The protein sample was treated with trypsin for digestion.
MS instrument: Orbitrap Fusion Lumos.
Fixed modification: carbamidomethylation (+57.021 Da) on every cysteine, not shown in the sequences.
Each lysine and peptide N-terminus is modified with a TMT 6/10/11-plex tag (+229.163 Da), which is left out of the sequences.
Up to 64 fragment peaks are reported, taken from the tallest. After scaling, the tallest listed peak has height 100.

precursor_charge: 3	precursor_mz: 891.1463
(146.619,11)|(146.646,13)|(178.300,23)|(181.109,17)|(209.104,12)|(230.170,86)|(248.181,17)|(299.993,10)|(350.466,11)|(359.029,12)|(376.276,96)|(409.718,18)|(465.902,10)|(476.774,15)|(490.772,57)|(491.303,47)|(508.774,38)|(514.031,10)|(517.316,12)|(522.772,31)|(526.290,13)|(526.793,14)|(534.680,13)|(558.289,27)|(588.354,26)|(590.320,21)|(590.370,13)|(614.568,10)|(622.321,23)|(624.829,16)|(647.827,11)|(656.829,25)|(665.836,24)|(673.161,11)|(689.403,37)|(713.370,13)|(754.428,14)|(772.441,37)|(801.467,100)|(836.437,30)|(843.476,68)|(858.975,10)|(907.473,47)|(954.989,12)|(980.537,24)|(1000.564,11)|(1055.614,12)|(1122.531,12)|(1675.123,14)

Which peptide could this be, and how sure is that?
SSLATM[Oxidation]AHAQSLVEAQPNVDK (99%)

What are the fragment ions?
[(376.276, "y1"), (491.303, "y2"), (590.370, "y3"), (801.467, "y5"), (1000.564, "y7"), (517.316, "b3"), (588.354, "b4"), (689.403, "b5"), (836.437, "b6"), (907.473, "b7"), (522.772, "b8²⁺"), (558.289, "b9²⁺"), (622.321, "b10²⁺"), (665.836, "b11²⁺"), (772.441, "b6-CH4SO"), (843.476, "b7-CH4SO"), (980.537, "b8-CH4SO"), (656.829, "b11-H2O²⁺"), (713.370, "b12-H2O²⁺"), (181.109, "AH-CO internal"), (209.104, "AH internal"), (230.170, "cleaved tag")]

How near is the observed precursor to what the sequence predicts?
Referenced to the computed m/z of 891.1424, the error is +4.4 ppm.

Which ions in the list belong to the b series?
b3, b4, b5, b6, b7, b8, b9, b10 and b11.